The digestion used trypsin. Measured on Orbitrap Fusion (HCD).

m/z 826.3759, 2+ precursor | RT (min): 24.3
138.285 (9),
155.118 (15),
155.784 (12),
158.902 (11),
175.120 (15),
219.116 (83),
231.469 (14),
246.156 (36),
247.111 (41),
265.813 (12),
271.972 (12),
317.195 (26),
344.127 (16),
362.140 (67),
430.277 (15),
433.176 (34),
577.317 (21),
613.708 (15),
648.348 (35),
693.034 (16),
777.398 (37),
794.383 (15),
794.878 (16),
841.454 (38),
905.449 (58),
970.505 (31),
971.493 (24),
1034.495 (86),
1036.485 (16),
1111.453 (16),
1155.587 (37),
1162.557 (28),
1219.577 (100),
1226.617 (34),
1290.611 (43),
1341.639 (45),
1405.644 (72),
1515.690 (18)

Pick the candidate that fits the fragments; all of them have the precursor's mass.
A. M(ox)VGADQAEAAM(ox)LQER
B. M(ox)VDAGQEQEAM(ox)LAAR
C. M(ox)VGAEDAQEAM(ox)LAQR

Option: B; peptide: M(ox)VDAGQEQEAM(ox)LAAR.

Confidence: 99%
Explained peaks: 175.12 is y1 | 246.16 is y2 | 317.20 is y3 | 430.28 is y4 | 577.32 is y5 | 648.35 is y6 | 777.40 is y7 | 905.45 is y8 | 1034.50 is y9 | 1162.56 is y10 | 1219.58 is y11 | 1290.61 is y12 | 1405.64 is y13 | 247.11 is b2 | 362.14 is b3 | 433.18 is b4 | 841.45 is y8-CH4SO | 1226.62 is y12-CH4SO | 1341.64 is y13-CH4SO | 344.13 is b3-H2O | 219.12 is a2